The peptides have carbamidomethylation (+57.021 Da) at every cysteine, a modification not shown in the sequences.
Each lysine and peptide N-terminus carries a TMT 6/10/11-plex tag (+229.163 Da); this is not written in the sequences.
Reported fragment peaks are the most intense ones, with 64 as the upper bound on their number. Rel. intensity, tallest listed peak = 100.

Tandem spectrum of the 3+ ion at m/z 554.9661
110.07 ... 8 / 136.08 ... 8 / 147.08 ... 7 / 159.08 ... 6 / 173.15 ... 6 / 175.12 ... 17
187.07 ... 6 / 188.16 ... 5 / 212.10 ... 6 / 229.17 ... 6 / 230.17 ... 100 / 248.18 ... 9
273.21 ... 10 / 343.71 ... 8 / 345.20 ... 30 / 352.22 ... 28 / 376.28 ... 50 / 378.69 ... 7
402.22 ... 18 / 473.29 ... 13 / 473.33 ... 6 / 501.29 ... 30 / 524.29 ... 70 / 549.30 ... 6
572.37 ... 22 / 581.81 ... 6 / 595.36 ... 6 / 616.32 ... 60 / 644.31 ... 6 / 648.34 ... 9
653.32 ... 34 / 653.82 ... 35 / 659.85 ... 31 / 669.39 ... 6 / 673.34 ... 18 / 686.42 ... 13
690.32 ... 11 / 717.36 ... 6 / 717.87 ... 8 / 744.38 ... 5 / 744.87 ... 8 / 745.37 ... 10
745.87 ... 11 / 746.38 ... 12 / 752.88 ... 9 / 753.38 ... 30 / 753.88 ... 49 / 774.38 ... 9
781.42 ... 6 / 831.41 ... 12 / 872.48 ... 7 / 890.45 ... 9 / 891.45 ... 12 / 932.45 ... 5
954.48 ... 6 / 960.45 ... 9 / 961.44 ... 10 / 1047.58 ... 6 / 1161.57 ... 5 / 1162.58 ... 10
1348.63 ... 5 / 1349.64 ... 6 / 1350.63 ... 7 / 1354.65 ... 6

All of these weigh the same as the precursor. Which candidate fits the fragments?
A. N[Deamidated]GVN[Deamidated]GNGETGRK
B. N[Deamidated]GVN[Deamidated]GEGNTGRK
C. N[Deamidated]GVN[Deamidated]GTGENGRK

Which one? C, N[Deamidated]GVN[Deamidated]GTGENGRK. b and y ions matched in the spectrum: 12 for A, 12 for B and 15 for C.

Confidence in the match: 0.99
Peak assignments: int. GT = 159.08, int. GE = 187.07, intact tag = 230.17, y4-NH3++ = 343.71, b1 = 345.20, y4++ = 352.22, y1 = 376.28, b2 = 402.22, a3 = 473.29, b3 = 501.29, y8++ = 524.29, p-NH3+++ = 549.30, y3-NH3 = 572.37, y9++ = 581.81, b4 = 616.32, b11++ = 644.31, y11++ = 659.85, b5 = 673.34, y4-NH3 = 686.42, a6 = 746.38, b6 = 774.38, b7 = 831.41, y6-NH3 = 872.48, a8 = 932.45, b8 = 960.45, b8 iso1 = 961.44, y8 = 1047.58